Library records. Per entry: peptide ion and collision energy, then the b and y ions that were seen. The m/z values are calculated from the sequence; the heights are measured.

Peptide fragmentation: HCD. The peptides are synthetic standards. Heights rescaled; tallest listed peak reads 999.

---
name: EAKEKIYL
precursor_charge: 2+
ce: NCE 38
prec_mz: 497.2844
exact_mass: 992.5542
mz: [132.102,201.087,295.165,329.182,397.245,408.249,431.737,432.763,458.225,536.344,586.320,665.387,699.404,793.482,862.467,864.519]
intensity: [579,60,999,160,120,30,120,50,320,110,120,150,140,130,50,20]
assignment: ["y1","b2","y2","b3","y6++","y3","b7++","y7++","b4","y4","b5","y5","b6","y6","b7","y7"]

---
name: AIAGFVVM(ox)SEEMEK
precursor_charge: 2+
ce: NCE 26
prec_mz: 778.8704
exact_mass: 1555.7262
mz: [147.113,185.128,256.166,313.187,407.196,460.255,499.712,536.238,549.246,559.324,622.781,651.291,658.392,665.281,686.810,743.352,752.313,805.428,892.460,899.349,998.417,1097.485,1244.554,1301.575,1372.612]
intensity: [90,380,130,140,100,160,30,90,50,180,80,60,60,60,250,30,270,20,50,519,999,689,140,340,340]
assignment: ["y1","b2","b3","b4","y3","b5","y8++","y4","y9++","b6","y10++","y11++","b7","y5","y12++","y13++","y6","b8","b9","y7","y8","y9","y10","y11","y12"]

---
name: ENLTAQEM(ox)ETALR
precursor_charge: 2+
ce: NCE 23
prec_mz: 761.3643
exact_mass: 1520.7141
mz: [175.119,244.093,288.203,357.177,359.240,458.225,460.288,497.237,529.262,532.756,583.280,589.330,639.822,657.320,696.843,736.366,786.363,865.408,993.467,1062.441,1064.504,1163.489,1165.552,1278.636,1347.610]
intensity: [212,424,182,363,212,272,182,61,121,121,333,151,484,91,30,333,61,636,939,30,999,30,787,121,61]
assignment: ["y1","b2","y2","b3","y3","b4","y4","y8++","b5","y9++","y10++","y5","y11++","b6","y12++","y6","b7","y7","y8","b9","y9","b10","y10","y11","b12"]

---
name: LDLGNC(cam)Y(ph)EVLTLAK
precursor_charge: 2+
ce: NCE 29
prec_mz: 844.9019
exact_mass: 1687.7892
mz: [147.113,218.150,229.118,331.234,342.202,399.224,432.282,513.267,545.366,588.772,644.434,645.794,673.297,674.304,730.846,773.477,788.360,916.327,1016.506,1045.370,1144.438,1176.537,1257.522,1290.580,1347.601,1358.570,1460.686]
intensity: [220,500,360,430,110,40,739,120,470,300,160,250,40,360,999,210,110,160,480,40,120,529,40,350,759,90,50]
assignment: ["y1","y2","b2","y3","b3","b4","y4","b5","y5","y9++","y6","y10++","b6","y11++","y12++","y7","y13++","b7","y8","b8","b9","y9","b10","y10","y11","b11","y12"]

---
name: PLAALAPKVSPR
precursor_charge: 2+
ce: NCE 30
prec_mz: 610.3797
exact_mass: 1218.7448
mz: [175.119,211.144,272.172,282.181,342.214,353.218,359.204,377.732,434.274,458.272,466.302,469.793,505.311,537.340,561.853,586.367,683.420,754.457,861.556,867.541,938.578,1009.615,1122.699]
intensity: [40,330,20,390,60,410,60,10,50,50,210,90,430,170,230,20,999,639,10,410,330,589,70]
assignment: ["y1","b2","y2","b3","y6++","b4","y3","y7++","y8++","y4","b5","y9++","y10++","b6","y11++","y5","y6","y7","b9","y8","y9","y10","y11"]

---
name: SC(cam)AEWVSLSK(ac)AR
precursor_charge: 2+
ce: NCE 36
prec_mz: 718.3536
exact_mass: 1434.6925
mz: [175.119,246.156,248.070,319.107,416.262,448.150,503.294,616.378,634.229,703.410,733.297,802.478,988.557,1117.600,1188.637]
intensity: [200,60,350,270,70,150,230,150,60,999,30,739,639,270,360]
assignment: ["y1","y2","b2","b3","y3","b4","y4","y5","b5","y6","b6","y7","y8","y9","y10"]

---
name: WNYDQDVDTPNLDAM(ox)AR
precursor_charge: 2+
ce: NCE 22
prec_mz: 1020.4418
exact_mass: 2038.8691
mz: [175.119,246.156,301.130,393.191,464.229,579.255,692.340,707.278,731.336,822.305,870.381,903.435,921.374,927.402,1004.483,1036.401,1119.510,1137.448,1218.578,1333.605,1348.544,1461.664,1576.655,1647.692,1739.754,1794.728,1865.765]
intensity: [60,50,200,60,120,230,60,120,20,140,260,999,230,50,450,220,589,270,170,170,10,120,140,10,50,10,20]
assignment: ["y1","y2","b2","y3","y4","y5","y6","b5","y13++","b6","y15++","y8","b7","y16++","y9","b8","y10","b9","y11","y12","b11","y13","b13","b14","y15","b15","b16"]

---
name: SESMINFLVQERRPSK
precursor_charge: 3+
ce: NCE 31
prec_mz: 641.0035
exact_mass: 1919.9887
mz: [147.113,217.082,304.114,331.198,500.288,556.830,630.365,643.400,687.386,743.928,809.448,852.964,917.486]
intensity: [20,280,130,10,20,40,80,40,400,410,200,999,20]
assignment: ["y1","b2","b3","y3","y8++","y9++","y10++","y5","y11++","y12++","y13++","y14++","y15++"]

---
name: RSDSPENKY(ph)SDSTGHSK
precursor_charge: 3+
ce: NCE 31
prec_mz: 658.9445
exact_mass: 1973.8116
mz: [234.145,359.167,371.204,446.199,579.235,595.248,616.305,622.751,652.269,672.295,680.264,731.332,786.338,808.833,818.364,871.344,1061.394]
intensity: [470,490,80,420,539,430,120,140,400,999,310,120,500,380,549,380,649]
assignment: ["y2","b3","y3","b4","b9++","y10++","y6","b10++","y11++","b6","b11++","y7","b7","y14++","y8","b15++","y9"]

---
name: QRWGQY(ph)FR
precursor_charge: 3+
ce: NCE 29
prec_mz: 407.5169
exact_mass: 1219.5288
mz: [175.119,285.167,322.187,528.268,546.742,565.217,656.326,693.276,750.297,936.376]
intensity: [609,160,659,480,190,999,60,130,220,80]
assignment: ["y1","b2","y2","b4","y7++","y3","b5","y4","y5","y6"]

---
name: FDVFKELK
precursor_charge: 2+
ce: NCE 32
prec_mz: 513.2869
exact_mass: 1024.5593
mz: [147.113,260.197,263.103,332.705,362.171,382.239,389.239,439.753,509.239,517.334,637.334,664.403,763.471,766.377,878.498]
intensity: [310,380,929,40,270,310,250,250,30,400,30,999,779,260,749]
assignment: ["y1","y2","b2","y5++","b3","y6++","y3","y7++","b4","y4","b5","y5","y6","b6","y7"]